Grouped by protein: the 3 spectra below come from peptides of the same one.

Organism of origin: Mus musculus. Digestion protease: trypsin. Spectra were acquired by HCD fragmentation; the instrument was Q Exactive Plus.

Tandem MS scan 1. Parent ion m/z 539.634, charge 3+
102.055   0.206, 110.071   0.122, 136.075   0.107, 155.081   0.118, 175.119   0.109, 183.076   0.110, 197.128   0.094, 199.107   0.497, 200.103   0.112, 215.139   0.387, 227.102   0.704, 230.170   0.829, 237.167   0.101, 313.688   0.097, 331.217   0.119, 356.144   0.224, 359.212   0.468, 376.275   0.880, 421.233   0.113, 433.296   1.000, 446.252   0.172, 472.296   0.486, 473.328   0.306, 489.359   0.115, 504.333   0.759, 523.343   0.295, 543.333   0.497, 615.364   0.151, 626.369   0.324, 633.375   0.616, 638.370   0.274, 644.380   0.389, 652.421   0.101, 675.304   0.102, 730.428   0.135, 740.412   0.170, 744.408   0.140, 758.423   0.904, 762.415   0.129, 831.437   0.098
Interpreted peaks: 376.28 y1; 433.30 y2; 504.33 y3; 633.38 y4; 762.42 y5; 359.21 b1; 472.30 b2; 543.33 b3; 644.38 b4; 758.42 b5; 615.36 y4-H2O; 744.41 y5-H2O; 421.23 y6-H2O^2; 626.37 b4-H2O; 740.41 b5-H2O; 331.22 a1; 730.43 a5; 199.11 internal-PE-CO; 227.10 internal-PE; 356.14 internal-PEE; 102.06 imm. E; 230.17 cleaved tag
Best candidate: [+229.1629]-EIATNPEEAGK[+229.1629] (very strong)

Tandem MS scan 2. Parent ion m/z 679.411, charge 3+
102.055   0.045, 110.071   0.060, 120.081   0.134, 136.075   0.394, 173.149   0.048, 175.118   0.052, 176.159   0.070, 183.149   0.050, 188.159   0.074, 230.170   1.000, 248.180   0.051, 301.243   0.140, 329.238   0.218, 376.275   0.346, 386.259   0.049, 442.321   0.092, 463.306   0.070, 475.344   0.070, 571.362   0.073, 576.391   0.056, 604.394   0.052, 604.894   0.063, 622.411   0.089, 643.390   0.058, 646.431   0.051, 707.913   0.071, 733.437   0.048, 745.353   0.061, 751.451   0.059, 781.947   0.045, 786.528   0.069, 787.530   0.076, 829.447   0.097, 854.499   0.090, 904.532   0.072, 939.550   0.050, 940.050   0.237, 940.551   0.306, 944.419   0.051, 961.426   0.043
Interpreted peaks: 376.28 y1; 475.34 y2; 622.41 y3; 751.45 y4; 604.39 y6^2; 733.44 y8^2; 854.50 y10^2; 329.24 b1; 442.32 b2; 571.36 b3; 829.45 b5; 643.39 b7^2; 707.91 b8^2; 301.24 a1; 102.06 imm. E; 120.08 imm. F; 230.17 cleaved tag; 604.89 y6^2 13C
Best candidate: [+229.1629]-VLEEEVK[+229.1629]EFVK[+229.1629] (very strong)

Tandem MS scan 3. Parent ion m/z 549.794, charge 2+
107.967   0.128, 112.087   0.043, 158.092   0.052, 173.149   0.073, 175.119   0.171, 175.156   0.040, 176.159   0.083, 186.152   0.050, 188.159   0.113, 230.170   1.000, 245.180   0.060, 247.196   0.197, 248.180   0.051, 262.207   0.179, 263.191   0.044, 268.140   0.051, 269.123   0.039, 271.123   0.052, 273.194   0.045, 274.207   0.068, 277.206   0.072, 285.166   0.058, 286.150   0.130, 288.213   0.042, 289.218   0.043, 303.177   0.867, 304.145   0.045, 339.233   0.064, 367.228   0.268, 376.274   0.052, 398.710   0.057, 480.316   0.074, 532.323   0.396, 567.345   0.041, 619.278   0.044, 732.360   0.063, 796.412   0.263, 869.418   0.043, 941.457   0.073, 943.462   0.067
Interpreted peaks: 175.12 y1; 303.18 y2; 619.28 y5; 732.36 y6; 367.23 b1; 480.32 b2; 567.35 b3; 796.41 b5; 398.71 b5^2; 158.09 y1-NH3; 285.17 y2-H2O; 286.15 y2-NH3; 339.23 a1; 112.09 imm. R-NH3; 230.17 cleaved tag
Best candidate: [+229.1629]-HLSNDQR (very strong)

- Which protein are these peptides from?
  Rho GTPase-activating protein 25 (Arhgap25, Q8BYW1).

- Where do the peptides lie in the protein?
  EIATNPEEAGK (99-109), HLSNDQR (493-499), VLEEEVKEFVK (627-637).

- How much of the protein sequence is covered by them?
  The coverage comes to 29 of 648 residues, or 4%.